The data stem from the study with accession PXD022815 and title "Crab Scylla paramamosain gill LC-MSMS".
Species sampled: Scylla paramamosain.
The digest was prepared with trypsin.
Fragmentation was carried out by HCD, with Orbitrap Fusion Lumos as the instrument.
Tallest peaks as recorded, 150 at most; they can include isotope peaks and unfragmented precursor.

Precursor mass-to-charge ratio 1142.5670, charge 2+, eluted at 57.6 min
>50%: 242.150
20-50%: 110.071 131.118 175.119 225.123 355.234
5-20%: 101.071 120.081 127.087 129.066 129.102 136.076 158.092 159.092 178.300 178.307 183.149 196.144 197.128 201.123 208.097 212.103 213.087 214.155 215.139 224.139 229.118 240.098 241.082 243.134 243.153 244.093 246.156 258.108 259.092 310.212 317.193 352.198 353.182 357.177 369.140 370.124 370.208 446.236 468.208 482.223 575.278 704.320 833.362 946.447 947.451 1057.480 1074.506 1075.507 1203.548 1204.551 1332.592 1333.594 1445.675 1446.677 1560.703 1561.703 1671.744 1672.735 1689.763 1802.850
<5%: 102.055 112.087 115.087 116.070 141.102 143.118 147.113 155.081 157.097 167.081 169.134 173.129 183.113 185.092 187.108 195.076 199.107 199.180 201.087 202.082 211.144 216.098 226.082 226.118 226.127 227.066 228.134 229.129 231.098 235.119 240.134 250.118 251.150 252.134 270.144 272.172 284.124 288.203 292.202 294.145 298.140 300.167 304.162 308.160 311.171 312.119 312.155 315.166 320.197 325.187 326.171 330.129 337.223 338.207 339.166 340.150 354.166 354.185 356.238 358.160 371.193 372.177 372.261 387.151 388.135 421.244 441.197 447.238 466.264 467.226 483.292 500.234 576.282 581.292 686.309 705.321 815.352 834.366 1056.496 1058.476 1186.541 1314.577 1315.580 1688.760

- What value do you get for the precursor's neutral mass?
  2283.119 Da, calculated as (m/z − 1.00728) × 2.

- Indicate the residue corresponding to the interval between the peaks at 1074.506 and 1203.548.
  Delta = 129.042; match: glutamate (E) (residue mass 129.043).

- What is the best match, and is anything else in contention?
  1. LQLQIQDLEEQLEEEEAAR (99%)

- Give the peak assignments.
  242.150 b2, 175.119 y1, 225.123 b2-NH3, 355.234 b3, 1446.677 y12 M+1, 353.182 EQL-H2O internal, 317.193 y3, 214.155 a2, 446.236 y4, 1203.548 y10, 1445.675 y12, 575.278 y5, 357.177 IQD internal, 259.092 EE internal, 1333.594 y11 M+1, 243.153 b2 M+1, 704.320 y6, 1561.703 y13 M+1, 1204.551 y10 M+1, 370.208 QLQ internal, 243.134 LE internal, 101.071 immonium Q, 244.093 QD internal, 1332.592 y11, 1074.506 y9, 833.362 y7, 158.092 y1-NH3, 201.123 DL-CO internal, 241.082 EE-H2O internal, 1672.735 y14-NH3 M+1, 224.139 b2-H2O, 946.447 y8, 229.118 DL internal, 1057.480 y9-NH3, 1560.703 y13, 1671.744 y14-NH3, 1075.507 y9 M+1, 258.108 EQ internal, 246.156 y2, 240.098 EQ-H2O internal, 370.124 EEE-H2O internal, 369.140 EEQ-H2O internal, 947.451 y8 M+1, 215.139 LE-CO internal, 483.292 b4, 387.151 EEQ internal, 356.238 b3 M+1, 576.282 y5 M+1, 500.234 LEEQ internal, 354.166 LEE-H2O internal, 705.321 y6 M+1, 834.366 y7 M+1, 466.264 b4-NH3, 229.129 y2-NH3, 372.177 LEE internal, 338.207 b3-NH3, 102.055 immonium E, 1056.496 y9-H2O, 1314.577 y11-H2O, 388.135 EEE internal, 1058.476 y9-NH3 M+1, 337.223 b3-H2O, 371.193 EQL internal, 340.150 DLE-H2O internal, 112.087 immonium R-NH3, 231.098 EE-CO internal, 354.185 EQL-H2O internal M+1, 1688.760 y14, 358.160 DLE internal, 686.309 y6-H2O, 216.098 QD-CO internal, 312.119 EEA-H2O internal, 815.352 y7-H2O, 300.167 y3-NH3, 201.087 EA internal, 226.127 b2-NH3 M+1, 447.238 y4 M+1, 1315.580 y11-H2O M+1, 330.129 EEA internal

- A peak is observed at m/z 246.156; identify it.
  At m/z 246.156 the ion is y2, which denotes the last 2 residues (AR), charge 1+.

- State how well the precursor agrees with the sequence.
  The error is -1.6 ppm, given a calculated m/z of 1142.5688.

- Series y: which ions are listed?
  y1, y2, y3, y4, y5, y6, y7, y8, y9, y10, y11, y12, y13 and y14.

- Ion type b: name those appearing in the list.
  b2, b3 and b4.